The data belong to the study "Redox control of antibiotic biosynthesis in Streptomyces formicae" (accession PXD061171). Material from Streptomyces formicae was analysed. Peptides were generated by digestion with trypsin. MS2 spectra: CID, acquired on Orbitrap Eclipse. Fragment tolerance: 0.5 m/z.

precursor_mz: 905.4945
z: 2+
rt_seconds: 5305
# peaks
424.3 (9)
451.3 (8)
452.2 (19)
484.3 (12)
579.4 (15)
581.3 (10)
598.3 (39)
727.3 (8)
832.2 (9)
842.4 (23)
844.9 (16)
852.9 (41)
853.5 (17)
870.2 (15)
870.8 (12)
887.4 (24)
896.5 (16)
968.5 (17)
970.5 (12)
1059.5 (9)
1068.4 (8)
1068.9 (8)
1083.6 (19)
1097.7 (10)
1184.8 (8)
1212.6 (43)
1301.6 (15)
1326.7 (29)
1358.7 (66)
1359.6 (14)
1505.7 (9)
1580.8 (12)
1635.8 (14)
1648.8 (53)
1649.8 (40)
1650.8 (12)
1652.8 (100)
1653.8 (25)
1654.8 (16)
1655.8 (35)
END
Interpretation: [TMTpro]-FGGFEQLENPVLR
Chance of being right: 0.99
Modifications: a TMTpro tag on the N-terminus
Molecular formula: C77[13C]7H129N19[15N]2O23
Calculated mass: 1808.9746 Da
Error: -0.1 ppm
Share of listed intensity explained: 44%
Backbone bonds with an ion: 9 of 12
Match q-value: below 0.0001
From protein: Salicylate hydroxylase (KY5_6730, A0A291QJK8)
Position in protein: 348-360
Observed mass: 1808.974 Da
Residues the ladder does not order: G3-F4, P10-L12
Peak annotations:
424.3 a1
452.2 b1
484.3 y4
581.3 y5-NH3
598.3 y5
727.3 y6
842.4 b5
896.5 parent-H2O 2+
968.5 y8
970.5 b6
1083.6 b7
1097.7 y9
1212.6 b8
1301.6 y11
1326.7 b9
1358.7 y12
1359.6 y12 13C
1505.7 b11-NH3
1635.8 b12